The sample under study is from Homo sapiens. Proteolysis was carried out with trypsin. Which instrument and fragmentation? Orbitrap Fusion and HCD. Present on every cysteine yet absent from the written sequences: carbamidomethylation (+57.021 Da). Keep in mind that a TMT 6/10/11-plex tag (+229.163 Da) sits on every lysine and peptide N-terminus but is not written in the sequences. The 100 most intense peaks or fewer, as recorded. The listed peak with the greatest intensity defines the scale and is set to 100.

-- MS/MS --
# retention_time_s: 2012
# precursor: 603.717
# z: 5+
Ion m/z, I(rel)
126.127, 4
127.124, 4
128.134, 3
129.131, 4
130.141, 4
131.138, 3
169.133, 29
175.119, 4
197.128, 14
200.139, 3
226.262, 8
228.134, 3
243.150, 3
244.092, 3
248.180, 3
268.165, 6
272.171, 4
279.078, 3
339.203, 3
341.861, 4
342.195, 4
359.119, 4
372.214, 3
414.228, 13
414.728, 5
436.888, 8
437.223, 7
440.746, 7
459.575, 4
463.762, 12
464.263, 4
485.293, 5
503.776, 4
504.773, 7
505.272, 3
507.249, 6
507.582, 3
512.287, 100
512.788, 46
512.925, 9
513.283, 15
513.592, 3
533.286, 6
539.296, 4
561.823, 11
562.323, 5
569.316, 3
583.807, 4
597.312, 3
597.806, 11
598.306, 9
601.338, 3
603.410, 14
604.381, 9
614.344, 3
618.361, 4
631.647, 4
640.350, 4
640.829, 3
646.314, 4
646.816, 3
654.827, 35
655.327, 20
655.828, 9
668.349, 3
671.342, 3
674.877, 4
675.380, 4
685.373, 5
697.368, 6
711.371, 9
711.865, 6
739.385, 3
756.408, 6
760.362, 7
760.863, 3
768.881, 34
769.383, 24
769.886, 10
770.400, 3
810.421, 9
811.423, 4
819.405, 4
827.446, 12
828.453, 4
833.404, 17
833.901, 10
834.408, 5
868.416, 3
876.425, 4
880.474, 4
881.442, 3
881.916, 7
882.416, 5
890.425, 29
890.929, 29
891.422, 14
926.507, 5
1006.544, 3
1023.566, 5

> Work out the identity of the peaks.
175.119 (y1) | 272.171 (y2) | 485.293 (y4) | 243.150 (y4++) | 614.344 (y5) | 685.373 (y6) | 756.408 (y7) | 827.446 (y8) | 414.228 (y8++) | 926.507 (y9) | 463.762 (y9++) | 1023.566 (y10) | 512.287 (y10++) | 341.861 (y10+++) | 561.823 (y11++) | 618.361 (y12++) | 675.380 (y13++) | 372.214 (b4++) | 880.474 (b5) | 440.746 (b5++) | 504.773 (b6++) | 533.286 (b7++) | 597.806 (b8++) | 654.827 (b9++) | 436.888 (b9+++) | 711.371 (b10++) | 768.881 (b11++) | 512.925 (b11+++) | 833.404 (b12++) | 890.425 (b13++) | 631.647 (b14+++) | 597.312 (y5-NH3) | 668.349 (y6-NH3) | 739.385 (y7-NH3) | 810.421 (y8-NH3) | 1006.544 (y10-NH3) | 503.776 (y10-NH3++) | 646.314 (b9-NH3++) | 760.362 (b11-NH3++) | 881.916 (b13-NH3++) | 169.133 (internal-VP-CO) | 197.128 (internal-VP) | 200.139 (internal-NL-CO) | 228.134 (internal-NL) | 244.092 (internal-EN) | 268.165 (internal-PVA) | 339.203 (internal-PVAA) | 359.119 (internal-DEN) | 126.127 (reporter ion) | 127.124 (reporter ion) | 128.134 (reporter ion) | 129.131 (reporter ion) | 130.141 (reporter ion) | 131.138 (reporter ion) | 342.195 (y10+++ 13C) | 414.728 (y8++ 13C) | 437.223 (b9+++ 13C) | 464.263 (y9++ 13C) | 505.272 (b6++ 13C) | 512.788 (y10++ 13C) | 562.323 (y11++ 13C) | 598.306 (b8++ 13C) | 646.816 (b9-NH3++ 13C) | 655.327 (b9++ 13C) | 655.828 (b9++ 13C2) | 760.863 (b11-NH3++ 13C) | 769.383 (b11++ 13C) | 769.886 (b11++ 13C2) | 811.423 (y8-NH3 13C) | 828.453 (y8 13C) | 833.901 (b12++ 13C) | 834.408 (b12++ 13C2) | 882.416 (b13-NH3++ 13C) | 890.929 (b13++ 13C) | 891.422 (b13++ 13C2)

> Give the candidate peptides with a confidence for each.
1. VREEHQGENLDENLVPVAAAEGRPR (very strong)